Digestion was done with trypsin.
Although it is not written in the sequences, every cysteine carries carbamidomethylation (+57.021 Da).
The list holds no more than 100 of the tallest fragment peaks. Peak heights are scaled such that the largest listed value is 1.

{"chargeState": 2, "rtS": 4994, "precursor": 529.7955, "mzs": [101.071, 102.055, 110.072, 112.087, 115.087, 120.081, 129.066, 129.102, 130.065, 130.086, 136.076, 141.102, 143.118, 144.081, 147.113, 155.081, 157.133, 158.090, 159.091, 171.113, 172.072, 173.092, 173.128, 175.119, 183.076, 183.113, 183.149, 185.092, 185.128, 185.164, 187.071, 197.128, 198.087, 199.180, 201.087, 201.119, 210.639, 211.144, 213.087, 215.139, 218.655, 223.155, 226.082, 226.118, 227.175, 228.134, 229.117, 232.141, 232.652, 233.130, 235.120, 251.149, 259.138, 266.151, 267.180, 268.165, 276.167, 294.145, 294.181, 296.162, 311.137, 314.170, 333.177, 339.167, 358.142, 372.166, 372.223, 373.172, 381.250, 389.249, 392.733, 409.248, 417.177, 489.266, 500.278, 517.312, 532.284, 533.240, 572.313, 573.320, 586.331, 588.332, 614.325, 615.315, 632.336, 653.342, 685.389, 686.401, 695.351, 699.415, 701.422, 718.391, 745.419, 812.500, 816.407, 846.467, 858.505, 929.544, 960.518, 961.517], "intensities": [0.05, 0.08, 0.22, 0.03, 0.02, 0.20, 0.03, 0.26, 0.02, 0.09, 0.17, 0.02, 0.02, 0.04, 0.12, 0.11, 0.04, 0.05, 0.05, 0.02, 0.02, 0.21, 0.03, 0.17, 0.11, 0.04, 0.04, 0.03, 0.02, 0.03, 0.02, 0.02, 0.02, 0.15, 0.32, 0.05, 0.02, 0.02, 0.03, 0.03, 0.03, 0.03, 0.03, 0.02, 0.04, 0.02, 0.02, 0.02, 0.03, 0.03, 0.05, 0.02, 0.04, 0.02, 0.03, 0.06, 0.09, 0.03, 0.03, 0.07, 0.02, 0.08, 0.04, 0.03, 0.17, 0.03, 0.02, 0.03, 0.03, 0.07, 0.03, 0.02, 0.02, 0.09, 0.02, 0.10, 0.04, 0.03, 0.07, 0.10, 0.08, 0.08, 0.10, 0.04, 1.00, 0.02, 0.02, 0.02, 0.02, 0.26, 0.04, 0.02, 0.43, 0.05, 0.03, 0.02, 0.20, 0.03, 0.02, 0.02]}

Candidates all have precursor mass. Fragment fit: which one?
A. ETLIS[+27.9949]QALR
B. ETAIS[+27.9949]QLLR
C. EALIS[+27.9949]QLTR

Option: C; peptide: EALIS[+27.9949]QLTR. b and y ions with a match: 2 for A, 2 for B and 10 for C.

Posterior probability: 90%
Fragment ions:
y1 +R 175.119
y2 +T 276.167
y3 +L 389.249
y4 +Q 517.312
y5 +S[+27.9949] 632.336
y6 +I 745.419
y7 +L 858.505
y8 +A 929.544
b2 +EA 201.087
b3 +L 314.170
y1-NH3 158.090
y2-NH3 259.138
y3-NH3 372.223
y4-NH3 500.278
y5-H2O 614.325
y5-NH3 615.315
b2-H2O 183.076
b3-H2O 296.162
b4-H2O 409.248
a1 102.055
a2 173.092
internal AL-CO 157.133
internal AL 185.128
internal LT-H2O 197.128
internal LI-CO 199.180
internal LT 215.139
internal LI 227.175
internal IS[+27.9949] 229.117
immonium Q 101.071
immonium R-NH3 112.087